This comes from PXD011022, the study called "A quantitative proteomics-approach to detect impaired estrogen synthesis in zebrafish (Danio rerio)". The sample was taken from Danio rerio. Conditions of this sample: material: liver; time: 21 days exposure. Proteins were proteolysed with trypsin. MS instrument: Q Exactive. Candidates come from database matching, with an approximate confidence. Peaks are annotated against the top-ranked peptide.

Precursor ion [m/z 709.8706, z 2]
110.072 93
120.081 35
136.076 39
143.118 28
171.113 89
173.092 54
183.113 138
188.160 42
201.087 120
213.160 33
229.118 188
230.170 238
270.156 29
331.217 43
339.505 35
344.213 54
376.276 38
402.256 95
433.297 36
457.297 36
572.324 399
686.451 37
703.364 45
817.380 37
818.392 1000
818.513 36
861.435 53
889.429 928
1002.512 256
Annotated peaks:
143.118 → internal-VA-CO
171.113 → internal-VA
173.092 → internal-AE-CO
201.087 → internal-AE
213.160 → internal-IV
229.118 → y2-H2O
230.170 → whole tag
344.213 → b1
457.297 → b2
572.324 → b3
703.364 → b4
818.392 → b5
861.435 → a6
889.429 → b6
1002.512 → b7
First choice: [+229.1629]-NLDMDAIVAEV (0.99)
PTMs: a TMT 6/10/11-plex tag on the N-terminus; Monoisotopic mass: 1417.7326 Da; Intensity explained: 83%; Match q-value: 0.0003; Cleavage: one end was not made by the enzyme; Stretches of unproven order: V8-V11